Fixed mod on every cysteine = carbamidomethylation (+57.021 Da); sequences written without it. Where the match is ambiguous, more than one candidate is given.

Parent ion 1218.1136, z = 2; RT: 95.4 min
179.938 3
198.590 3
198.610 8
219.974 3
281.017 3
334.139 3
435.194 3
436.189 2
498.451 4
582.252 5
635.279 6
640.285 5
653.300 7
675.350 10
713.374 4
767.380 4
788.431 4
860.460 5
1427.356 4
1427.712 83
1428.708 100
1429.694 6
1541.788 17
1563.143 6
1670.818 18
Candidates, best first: {"ATFDFAIEIPEDQVALSNMPVK": 0.90}
Calculated monoisotopic mass: 2434.2090 Da | Precursor error: +1.5 ppm | Share of listed intensity explained: 70% | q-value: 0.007 | Organism: Sordaria macrospora | Neutral mass: 2434.213 Da
Annotation: y13 iso1 = 1428.708; y13 = 1427.712; y6 = 675.350; b6 = 653.300; b6-H2O = 635.279; b5 = 582.252; y7 = 788.431; b4 = 435.194; internal DFA = 334.139

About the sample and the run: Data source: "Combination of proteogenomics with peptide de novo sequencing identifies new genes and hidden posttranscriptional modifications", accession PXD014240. The biological material was derived from Sordaria macrospora. Sample conditions: strain: R19027 (wild type); genotype: wild type; genome: PRJNA391581; material: mycelium; time: 7 days; medium: BMM liquid medium; method: trypsin digestion, pH 8. Protease for the digest: trypsin.